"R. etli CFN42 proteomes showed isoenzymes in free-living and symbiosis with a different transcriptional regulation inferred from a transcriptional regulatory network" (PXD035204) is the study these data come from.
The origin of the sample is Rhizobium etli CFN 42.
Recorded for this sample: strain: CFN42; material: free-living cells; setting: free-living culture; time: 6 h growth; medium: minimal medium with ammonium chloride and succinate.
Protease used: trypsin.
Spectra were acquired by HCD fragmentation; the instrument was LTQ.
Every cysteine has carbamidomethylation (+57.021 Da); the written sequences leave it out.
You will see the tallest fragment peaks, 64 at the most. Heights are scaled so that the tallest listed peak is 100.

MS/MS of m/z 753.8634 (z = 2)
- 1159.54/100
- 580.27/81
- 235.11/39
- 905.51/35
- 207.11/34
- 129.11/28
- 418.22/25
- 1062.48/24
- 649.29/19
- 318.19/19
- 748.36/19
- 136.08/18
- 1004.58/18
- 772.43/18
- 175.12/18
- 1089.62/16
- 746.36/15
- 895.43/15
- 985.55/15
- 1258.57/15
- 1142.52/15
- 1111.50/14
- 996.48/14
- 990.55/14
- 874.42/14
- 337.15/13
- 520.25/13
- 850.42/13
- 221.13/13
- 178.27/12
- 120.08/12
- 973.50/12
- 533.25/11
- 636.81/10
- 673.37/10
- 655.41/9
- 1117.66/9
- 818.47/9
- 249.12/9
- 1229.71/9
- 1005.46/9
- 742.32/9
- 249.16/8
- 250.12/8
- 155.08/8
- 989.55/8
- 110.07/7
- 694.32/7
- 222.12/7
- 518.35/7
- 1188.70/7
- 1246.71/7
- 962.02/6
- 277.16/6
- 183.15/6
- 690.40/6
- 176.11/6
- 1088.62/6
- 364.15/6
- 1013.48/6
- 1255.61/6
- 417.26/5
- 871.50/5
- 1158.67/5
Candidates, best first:
1. AYLPGMQNVDWGR, probability 99%
PTMs: none; Error: +2.5 ppm; Cleavages seen: 9 of 12; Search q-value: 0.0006; Protein's organism: Rhizobium etli; Neutral mass: 1505.712 Da
Interpreted peaks:
175.12: y1+
418.22: y3+
533.25: y4+
746.36: y6+
874.42: y7+
1005.46: y8+
1062.48: y9+
1159.54: y10+
580.27: y10++
636.81: y11++
235.11: b2+
207.11: a2+
155.08: int PG
249.16: int YL-CO
277.16: int YL
136.08: imm. Y